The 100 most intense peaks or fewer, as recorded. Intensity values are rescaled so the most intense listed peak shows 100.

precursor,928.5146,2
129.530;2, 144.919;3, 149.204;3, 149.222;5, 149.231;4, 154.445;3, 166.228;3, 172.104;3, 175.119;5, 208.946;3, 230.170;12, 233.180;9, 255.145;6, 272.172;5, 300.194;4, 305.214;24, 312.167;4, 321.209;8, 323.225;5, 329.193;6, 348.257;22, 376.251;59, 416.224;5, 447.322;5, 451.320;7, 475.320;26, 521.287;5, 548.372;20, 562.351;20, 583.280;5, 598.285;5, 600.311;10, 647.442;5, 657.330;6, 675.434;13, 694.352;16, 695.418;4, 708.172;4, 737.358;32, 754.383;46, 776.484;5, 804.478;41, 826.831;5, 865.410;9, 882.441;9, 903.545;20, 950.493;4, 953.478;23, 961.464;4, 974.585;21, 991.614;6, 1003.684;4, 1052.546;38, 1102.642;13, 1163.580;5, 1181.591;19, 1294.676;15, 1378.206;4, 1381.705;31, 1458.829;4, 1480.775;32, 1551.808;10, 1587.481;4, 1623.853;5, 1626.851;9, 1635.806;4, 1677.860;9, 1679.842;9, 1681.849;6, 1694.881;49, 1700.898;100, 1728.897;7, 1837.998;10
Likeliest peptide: [+304.2071]-AVSLEVAQPGPSSGPR
Assignment confidence: 99%
Next best: none
Modifications: a TMTpro tag on the N-terminus
Formula: C74[13C]7H135N21[15N]2O26
Precursor mass error: +1.2 ppm
Share of listed intensity explained: 61%
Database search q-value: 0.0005
Source protein: Basement membrane-specific heparan sulfate proteoglycan core protein (Hspg2, E9PZ16)
Position in protein: 1508-1523
Measured neutral mass: 1855.015 Da
Specificity: one end was not made by the enzyme
Residues the ladder does not order: P11-S12
Ions assigned:
m/z 175.119: y1+
m/z 255.145: y2-NH3+
m/z 272.172: y2+
m/z 300.194: internal VSL
m/z 305.214: cleaved tag
m/z 312.167: y3-NH3+
m/z 329.193: y3+
m/z 348.257: a1+
m/z 376.251: b1+
m/z 416.224: y4+
m/z 447.322: a2+
m/z 475.320: b2+
m/z 562.351: b3+
m/z 583.280: y6-NH3+
m/z 600.311: y6+
m/z 647.442: a4+
m/z 657.330: y7+
m/z 675.434: b4+
m/z 737.358: y8-NH3+
m/z 754.383: y8+
m/z 776.484: a5+
m/z 804.478: b5+
m/z 865.410: y9-NH3+
m/z 882.441: y9+
m/z 903.545: b6+
m/z 953.478: y10+
m/z 974.585: b7+
m/z 1052.546: y11+
m/z 1102.642: b8+
m/z 1163.580: y12-H2O+
m/z 1181.591: y12+
m/z 1294.676: y13+
m/z 1381.705: y14+
m/z 1480.775: y15+

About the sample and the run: Organism(s): Mus musculus. Sample conditions: strain: C57BL/6J; genotype: wild type; mixed in run: ages 6, 15, 24 and 30 months. Digestion protease: trypsin. Run on Orbitrap Fusion Lumos.